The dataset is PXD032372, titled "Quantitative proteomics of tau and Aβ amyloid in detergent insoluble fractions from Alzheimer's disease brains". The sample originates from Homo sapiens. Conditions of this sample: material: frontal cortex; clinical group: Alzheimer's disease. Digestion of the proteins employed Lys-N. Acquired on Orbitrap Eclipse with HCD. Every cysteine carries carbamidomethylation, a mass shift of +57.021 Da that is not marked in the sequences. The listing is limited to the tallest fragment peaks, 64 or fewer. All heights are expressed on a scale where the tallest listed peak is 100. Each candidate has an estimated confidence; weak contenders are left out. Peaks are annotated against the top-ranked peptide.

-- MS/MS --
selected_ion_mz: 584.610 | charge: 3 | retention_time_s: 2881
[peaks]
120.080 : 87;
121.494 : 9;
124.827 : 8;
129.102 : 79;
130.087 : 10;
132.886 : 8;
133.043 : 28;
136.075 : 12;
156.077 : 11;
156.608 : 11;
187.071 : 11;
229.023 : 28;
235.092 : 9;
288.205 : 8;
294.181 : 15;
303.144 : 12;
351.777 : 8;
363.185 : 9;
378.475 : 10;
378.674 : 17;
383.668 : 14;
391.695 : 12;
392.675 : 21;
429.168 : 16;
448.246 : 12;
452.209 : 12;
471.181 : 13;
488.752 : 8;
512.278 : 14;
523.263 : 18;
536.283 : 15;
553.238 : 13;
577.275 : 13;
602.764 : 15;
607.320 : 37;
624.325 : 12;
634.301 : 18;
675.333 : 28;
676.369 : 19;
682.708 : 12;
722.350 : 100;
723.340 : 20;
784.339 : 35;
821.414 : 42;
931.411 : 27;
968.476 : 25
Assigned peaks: y(2) +FK (294.18) | y(5) +GNA (536.28) | y(6) +A (607.32) | y(7) +D (722.35) | y(8) +V (821.41) | y(9) +F (968.48) | b(5) (523.26) | b(7) +TC (784.34) | b(7)^2 (392.68) | b(8) +F (931.41) | y(1)-H2O (129.10) | y(1)-NH3 (130.09) | b(7)-H2O^2 (383.67) | int. DA (187.07) | Imm-F (120.08) | Imm-C(cam) (133.04)
Best match: KHDAATCFVDAGNAFK
Est. probability: 90%
Calculated mass: 1750.8097 Da
From protein: Alpha-soluble NSF attachment protein (NAPA, P54920)
Location: 78-93
Measured neutral mass: 1750.808 Da